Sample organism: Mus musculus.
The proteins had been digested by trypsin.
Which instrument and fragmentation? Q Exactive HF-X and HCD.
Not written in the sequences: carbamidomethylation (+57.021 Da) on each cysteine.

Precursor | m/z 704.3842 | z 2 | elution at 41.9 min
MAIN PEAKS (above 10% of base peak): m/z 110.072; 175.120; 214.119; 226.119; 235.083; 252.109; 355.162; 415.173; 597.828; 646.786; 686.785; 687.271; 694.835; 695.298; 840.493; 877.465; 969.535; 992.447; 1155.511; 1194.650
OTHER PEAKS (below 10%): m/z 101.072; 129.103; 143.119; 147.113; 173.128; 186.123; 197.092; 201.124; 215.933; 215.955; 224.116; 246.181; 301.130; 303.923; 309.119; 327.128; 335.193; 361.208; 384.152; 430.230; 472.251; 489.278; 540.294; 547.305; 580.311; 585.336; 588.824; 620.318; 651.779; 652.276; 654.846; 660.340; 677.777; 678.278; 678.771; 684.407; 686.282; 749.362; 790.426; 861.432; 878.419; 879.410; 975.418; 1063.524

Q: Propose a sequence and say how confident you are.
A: VNPQEGVVLHSTK
Confidence: 0.99

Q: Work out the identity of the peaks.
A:
y1	147.113
y3	335.193
y4	472.251
y5	585.336
y6	684.407
y8	840.493
y9	969.535
y11	1194.650
y11++	597.828
y12++	654.846
b2	214.119
y1-H2O	129.103
y10-H2O++	540.294
y11-H2O++	588.824
b2-NH3	197.092
a2	186.123
PQE internal	355.162
immonium Q	101.072
immonium H	110.072
Further peaks fit a co-eluting peptide: NHYNEEMSNLR, 2+, precursor 703.81. Ions: y1 175.120, b2 252.109, b3 415.173, y4 489.278, y5 620.318, y6 749.362, y8 992.447, y9 1155.511